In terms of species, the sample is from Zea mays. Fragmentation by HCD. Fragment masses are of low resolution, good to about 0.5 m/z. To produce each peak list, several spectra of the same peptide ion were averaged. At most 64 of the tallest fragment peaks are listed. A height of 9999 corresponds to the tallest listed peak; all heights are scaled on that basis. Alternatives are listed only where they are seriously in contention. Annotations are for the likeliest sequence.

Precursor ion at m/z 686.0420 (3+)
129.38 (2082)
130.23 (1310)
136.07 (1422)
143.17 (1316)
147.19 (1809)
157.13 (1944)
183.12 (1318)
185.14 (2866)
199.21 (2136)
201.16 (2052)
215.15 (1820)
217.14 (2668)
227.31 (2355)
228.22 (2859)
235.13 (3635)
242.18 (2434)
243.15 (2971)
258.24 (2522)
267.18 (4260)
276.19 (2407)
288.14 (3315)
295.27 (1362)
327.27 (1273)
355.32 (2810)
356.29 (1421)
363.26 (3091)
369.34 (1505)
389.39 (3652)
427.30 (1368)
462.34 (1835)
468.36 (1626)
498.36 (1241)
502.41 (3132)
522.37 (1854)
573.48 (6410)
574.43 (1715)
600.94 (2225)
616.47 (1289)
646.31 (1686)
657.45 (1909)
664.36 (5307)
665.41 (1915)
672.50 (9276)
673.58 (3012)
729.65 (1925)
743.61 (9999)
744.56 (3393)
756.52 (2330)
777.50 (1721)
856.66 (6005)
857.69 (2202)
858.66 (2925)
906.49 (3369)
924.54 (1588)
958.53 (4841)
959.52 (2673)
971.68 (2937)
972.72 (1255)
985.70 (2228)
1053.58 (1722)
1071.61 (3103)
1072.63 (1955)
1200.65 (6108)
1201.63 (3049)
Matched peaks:
ion	m/z
y1+ +K	147.19
y2+ +E	276.19
y3+ +L	389.39
y4+ +L	502.41
y5+ +A	573.48
y6+ +V	672.50
y7+ +A	743.61
y8+ +L	856.66
y9+ +E	985.70
b2+ +FF	295.27
b6+	756.52
b8+ +SD	958.53
b9+ +L	1071.61
b10+ +E	1200.65
b10++	600.94
y2-H2O+	258.24
b9-H2O+	1053.58
a2+	267.18
b5+ or b11++	657.45
y5+ iso1	574.43
y6+ iso1	673.58
y7+ iso1	744.56
y8+ iso1	857.69
b8+ iso1	959.52
b9+ iso1	1072.63
b10+ iso1	1201.63
Best hit: FFPHQVSDLELAVALLEK, probability 99%
Formula: C97H150N22O27 | Share of listed intensity explained: 53%